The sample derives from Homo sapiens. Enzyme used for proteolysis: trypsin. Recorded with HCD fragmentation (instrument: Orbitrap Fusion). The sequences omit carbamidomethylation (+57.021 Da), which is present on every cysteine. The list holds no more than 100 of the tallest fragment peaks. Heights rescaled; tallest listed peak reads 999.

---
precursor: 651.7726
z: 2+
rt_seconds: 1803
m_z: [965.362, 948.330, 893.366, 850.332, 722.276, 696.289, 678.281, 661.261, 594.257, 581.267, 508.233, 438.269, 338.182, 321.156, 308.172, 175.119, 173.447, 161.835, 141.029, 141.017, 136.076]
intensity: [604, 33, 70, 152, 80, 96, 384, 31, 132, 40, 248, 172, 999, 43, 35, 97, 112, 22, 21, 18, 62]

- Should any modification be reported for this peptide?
  No, none to report.

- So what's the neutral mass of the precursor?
  First m/z − 1.00728, then × 2: 1301.531 Da.

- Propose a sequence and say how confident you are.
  {"DGDYRDQDYR": 0.99}

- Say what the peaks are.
  y1 (175.12), y2 (338.18), y4 (581.27), y5 (696.29), y7++ (508.23), y9++ (594.26), b6 (722.28), b7 (850.33), b8 (965.36), y2-NH3 (321.16), y5-H2O (678.28), b8-NH3 (948.33), Y immonium (136.08)